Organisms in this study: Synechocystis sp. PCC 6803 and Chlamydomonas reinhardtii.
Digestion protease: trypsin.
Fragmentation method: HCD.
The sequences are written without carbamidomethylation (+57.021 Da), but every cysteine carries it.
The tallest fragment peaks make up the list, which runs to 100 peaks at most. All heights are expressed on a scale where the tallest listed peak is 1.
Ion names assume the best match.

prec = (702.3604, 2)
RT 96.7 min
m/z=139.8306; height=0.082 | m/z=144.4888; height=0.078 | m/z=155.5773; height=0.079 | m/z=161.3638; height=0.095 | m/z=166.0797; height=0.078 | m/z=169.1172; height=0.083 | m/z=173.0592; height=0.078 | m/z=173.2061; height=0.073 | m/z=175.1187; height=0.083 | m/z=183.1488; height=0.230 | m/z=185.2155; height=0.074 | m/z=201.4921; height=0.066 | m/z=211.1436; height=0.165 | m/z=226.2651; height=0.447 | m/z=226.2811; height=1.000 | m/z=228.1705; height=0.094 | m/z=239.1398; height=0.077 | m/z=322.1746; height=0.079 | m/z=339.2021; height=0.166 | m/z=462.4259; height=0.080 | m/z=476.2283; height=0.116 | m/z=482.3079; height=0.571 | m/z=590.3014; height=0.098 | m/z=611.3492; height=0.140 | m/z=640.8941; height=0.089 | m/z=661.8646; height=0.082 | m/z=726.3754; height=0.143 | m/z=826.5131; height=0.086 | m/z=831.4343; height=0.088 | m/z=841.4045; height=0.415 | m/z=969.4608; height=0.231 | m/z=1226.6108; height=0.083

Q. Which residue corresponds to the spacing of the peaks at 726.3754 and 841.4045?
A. Delta = 115.0291; match: aspartate (D) (residue mass 115.0269).

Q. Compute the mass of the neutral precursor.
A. First m/z − 1.00728, then × 2: 1402.706 Da.

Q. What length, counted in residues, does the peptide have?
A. The peptide has 12 residues.

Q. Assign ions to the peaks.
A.
y1	175.1187
y4	482.3079
y5	611.3492
y6	726.3754
y7	841.4045
y8	969.4608
y10(2+)	590.3014
b3	322.1746
y8-H2O(2+)	476.2283
internal-PLQ	339.2021

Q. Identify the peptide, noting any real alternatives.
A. [Gln->pyro-Glu]-QLPLQDDEPPLR 99%

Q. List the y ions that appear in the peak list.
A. y1, y4, y5, y6, y7, y8 and y10.

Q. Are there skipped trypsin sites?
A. No missed sites.

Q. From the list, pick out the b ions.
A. b3.